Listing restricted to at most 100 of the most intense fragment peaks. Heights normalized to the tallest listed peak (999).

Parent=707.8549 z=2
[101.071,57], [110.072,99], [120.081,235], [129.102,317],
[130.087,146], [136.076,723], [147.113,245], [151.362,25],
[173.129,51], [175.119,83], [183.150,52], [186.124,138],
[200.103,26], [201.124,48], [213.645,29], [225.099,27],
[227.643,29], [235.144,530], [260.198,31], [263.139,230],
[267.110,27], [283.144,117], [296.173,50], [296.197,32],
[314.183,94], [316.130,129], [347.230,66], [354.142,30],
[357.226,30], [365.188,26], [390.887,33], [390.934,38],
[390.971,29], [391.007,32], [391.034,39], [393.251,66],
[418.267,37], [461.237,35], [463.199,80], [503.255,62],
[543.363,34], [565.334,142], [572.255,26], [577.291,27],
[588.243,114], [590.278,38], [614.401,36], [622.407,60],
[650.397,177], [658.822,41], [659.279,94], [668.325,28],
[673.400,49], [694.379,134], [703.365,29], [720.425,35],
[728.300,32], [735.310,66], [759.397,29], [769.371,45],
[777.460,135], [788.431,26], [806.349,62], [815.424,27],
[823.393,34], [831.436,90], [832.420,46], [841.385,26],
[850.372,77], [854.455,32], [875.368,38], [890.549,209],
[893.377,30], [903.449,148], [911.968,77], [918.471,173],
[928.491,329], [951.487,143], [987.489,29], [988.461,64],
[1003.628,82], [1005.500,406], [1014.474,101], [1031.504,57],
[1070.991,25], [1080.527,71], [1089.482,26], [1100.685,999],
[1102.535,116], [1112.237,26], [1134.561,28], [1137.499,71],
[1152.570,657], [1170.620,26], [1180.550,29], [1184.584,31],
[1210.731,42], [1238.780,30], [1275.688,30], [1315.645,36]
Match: VYFSSHEFASLK
Probability: 0.99
Alternatives: none close
PTMs: none | Elemental formula: C67H95N15O19 | Calculated monoisotopic mass: 1413.6929 Da | Error: +1.7 ppm | Intensity explained: 47% | Measured neutral mass: 1413.695 Da | Order taken from the database: none
Peak assignments: 110.072 (imm H), 120.081 (imm F), 129.102 (y1-H2O), 130.087 (y1-NH3), 136.076 (imm Y), 147.113 (y1), 173.129 (internal-SL-CO), 201.124 (internal-SL), 225.099 (internal-SH), 235.144 (a2), 260.198 (y2), 263.139 (b2), 267.110 (internal-HE), 347.230 (y3), 354.142 (internal-SHE), 418.267 (y4), 503.255 (y9 2+), 565.334 (y5), 694.379 (y6), 831.436 (y7), 850.372 (b7), 918.471 (y8), 987.489 (y9-H2O), 1005.500 (y9), 1134.561 (y10-H2O), 1137.499 (b10-H2O), 1152.570 (y10), 1315.645 (y11)

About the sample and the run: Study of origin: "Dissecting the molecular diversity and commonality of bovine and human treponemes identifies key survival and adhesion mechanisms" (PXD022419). The sample was digested using trypsin. MS instrument: Q Exactive.